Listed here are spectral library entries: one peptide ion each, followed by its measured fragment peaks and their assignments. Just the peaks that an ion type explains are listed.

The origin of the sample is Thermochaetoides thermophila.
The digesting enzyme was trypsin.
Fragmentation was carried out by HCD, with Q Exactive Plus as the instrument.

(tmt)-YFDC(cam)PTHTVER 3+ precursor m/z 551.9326
BEGIN PEAKS
- 110.071, 33 <imm H>
- 133.043, 19 <imm C(cam)>
- 136.075, 5 <imm Y>
- 171.112, 7 <internal PT-28>
- 175.118, 22 <y1>
- 199.107, 4 <internal PT>
- 230.170, 18 <intact tag>
- 239.113, 5 <internal TH>
- 312.165, 11 <y5-18^2>
- 321.171, 18 <y5^2>
- 362.690, 4 <y6-18^2>
- 393.232, 12 <b1>
- 403.228, 12 <y3>
- 420.221, 10 <y7^2>
- 491.230, 6 <y8-18^2>
- 491.726, 7 <y8-17^2>
- 500.237, 11 <y8^2>
- 504.276, 58 <y4>
- 540.301, 15 <b2>
- 545.929, 16 <p-18^3>
- 617.280, 5 <b8-18^2>
- 623.324, 8 <y5-18>
- 624.313, 4 <y5-17>
- 641.335, 55 <y5>
- 655.327, 100 <b3>
- 742.382, 26 <y6>
- 787.363, 17 <a4>
- 815.358, 55 <b4>
- 821.421, 5 <y7-18>
- 839.435, 26 <y7>
- 985.463, 6 <a6>
- 995.447, 9 <b6-18>
- 1013.457, 18 <b6>
END PEAKS
ID confidence: 0.99

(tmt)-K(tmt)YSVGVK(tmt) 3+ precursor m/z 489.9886
BEGIN PEAKS
- 136.075, 33 <imm Y>
- 230.169, 91 <intact tag>
- 294.217, 30 <b1^2>
- 375.748, 17 <b2^2>
- 376.274, 75 <y1>
- 419.264, 58 <b3^2>
- 468.798, 30 <b4^2>
- 475.345, 15 <y2>
- 483.984, 10 <p-18^3>
- 484.318, 11 <p-18^3 isotope>
- 497.309, 39 <b5^2>
- 532.364, 100 <y3>
- 546.843, 25 <b6^2>
- 587.425, 9 <b1>
- 631.433, 32 <y4>
- 718.465, 34 <y5>
- 837.522, 10 <b3>
- 881.528, 38 <y6>
- 936.582, 8 <b4>
- 993.609, 12 <b5>
- 1092.676, 10 <b6>
END PEAKS
ID confidence: 0.99

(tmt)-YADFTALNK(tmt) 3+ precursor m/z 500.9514
BEGIN PEAKS
- 120.081, 23 <imm F>
- 145.097, 2 <internal TA-28>
- 157.133, 6 <internal AL-28>
- 173.092, 2 <internal TA>
- 185.128, 2 <internal AL>
- 228.134, 2 <internal LN>
- 230.170, 20 <intact tag>
- 293.691, 1 <y3-17^2>
- 302.204, 1 <y3^2>
- 365.237, 2 <a1>
- 376.275, 31 <y1>
- 393.233, 6 <b1>
- 464.270, 9 <b2>
- 472.311, 1 <y2-18>
- 473.291, 14 <y2-17>
- 490.318, 100 <y2>
- 510.291, 2 <y7-18^2>
- 579.296, 81 <b3>
- 586.374, 4 <y3-17>
- 603.402, 38 <y3>
- 657.412, 2 <y4-17>
- 674.438, 16 <y4>
- 698.371, 5 <a4>
- 726.365, 38 <b4>
- 775.486, 1 <y5>
- 799.418, 5 <a5>
- 809.402, 34 <b5-18>
- 827.413, 29 <b5>
- 870.455, 5 <a6>
- 880.439, 6 <b6-18>
- 898.449, 26 <b6>
END PEAKS
ID confidence: 0.99